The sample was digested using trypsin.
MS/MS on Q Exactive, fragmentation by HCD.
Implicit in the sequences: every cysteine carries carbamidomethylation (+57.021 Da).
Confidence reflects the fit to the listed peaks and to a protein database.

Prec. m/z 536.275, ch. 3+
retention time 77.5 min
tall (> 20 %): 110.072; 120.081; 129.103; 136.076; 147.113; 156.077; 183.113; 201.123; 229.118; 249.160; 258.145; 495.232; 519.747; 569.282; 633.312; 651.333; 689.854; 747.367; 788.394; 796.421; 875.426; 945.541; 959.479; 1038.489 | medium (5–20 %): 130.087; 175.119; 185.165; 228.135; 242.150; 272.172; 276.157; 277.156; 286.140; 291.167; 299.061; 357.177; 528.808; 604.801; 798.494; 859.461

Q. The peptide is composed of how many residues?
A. Residue count: 14.

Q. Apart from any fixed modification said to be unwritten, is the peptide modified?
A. No.

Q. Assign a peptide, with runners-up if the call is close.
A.
  IDIGAVYSHRPNQH (confidence 0.99)

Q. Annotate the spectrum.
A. 633.312 (y11^2+), 136.076 (immonium Y), 201.123 (a2), 229.118 (b2), 110.072 (immonium H), 747.367 (y13^2+), 156.077 (y1), 689.854 (y12^2+), 1038.489 (y8), 875.426 (y7), 519.747 (y8^2+), 788.394 (y6), 569.282 (y9^2+), 651.333 (y5), 495.232 (y4), 242.150 (int(IGA)), 286.140 (int(DIG)), 604.801 (y10^2+), 228.135 (int(GAV)), 357.177 (int(DIGA))

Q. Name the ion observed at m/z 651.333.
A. The ion at m/z 651.333 is y5, corresponding to the last 5 residues (RPNQH), charge 1+.

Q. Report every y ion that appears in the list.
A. y1, y4, y5, y6, y7, y8, y9, y10, y11, y12 and y13.